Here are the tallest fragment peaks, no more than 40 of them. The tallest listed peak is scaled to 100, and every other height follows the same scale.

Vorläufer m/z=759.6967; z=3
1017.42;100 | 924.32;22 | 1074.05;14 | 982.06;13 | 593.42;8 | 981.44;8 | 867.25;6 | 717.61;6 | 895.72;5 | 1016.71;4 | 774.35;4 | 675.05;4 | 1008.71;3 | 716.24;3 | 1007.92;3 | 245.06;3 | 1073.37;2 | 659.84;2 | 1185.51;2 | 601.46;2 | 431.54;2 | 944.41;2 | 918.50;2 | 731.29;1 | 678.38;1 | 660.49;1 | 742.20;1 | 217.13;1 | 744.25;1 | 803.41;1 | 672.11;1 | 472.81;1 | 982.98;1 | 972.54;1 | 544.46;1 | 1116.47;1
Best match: MLADGGWIDSDGDGIVEKDGVK
Confidence: 99%
Not ruled out: -
Precursor error: +2.3 ppm; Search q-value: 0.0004; Species: Acetobacterium wieringae; Precursor neutral mass: 2276.068 Da
Assigned peaks: y6+ 675.05, y7+ 774.35, y13++ 659.84, y14++ 717.61, y16++ 867.25, y17++ 895.72, y18++ 924.32, y19++ 981.44, y20++ 1017.42, y21++ 1073.37, y21+++ 716.24, b2+ 245.06

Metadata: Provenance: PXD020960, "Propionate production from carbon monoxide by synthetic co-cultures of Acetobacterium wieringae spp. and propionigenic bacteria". The study's record names Acetobacterium wieringae and Anaerotignum neopropionicum DSM 3847. The sample: strain: Acetobacterium wieringae strain JM + Anaerotignum neopropionicum DSM 3847; material: cell pellet; treatment: carbon monoxide with 20 mM acetate; medium: basal medium with 1 mM formate, 0.1 g/L yeast extract, 20 mM acetate, CO/N2/CO2 (50:30:20) headspace; time: day 4; extract: SDS lysate, in-gel trypsin digest; fraction: gel slice 2. Proteins were proteolysed with trypsin. Acquisition details: instrument LTQ Orbitrap, fragmentation CID. Fragments were measured at unit resolution, so match them within 0.5 m/z.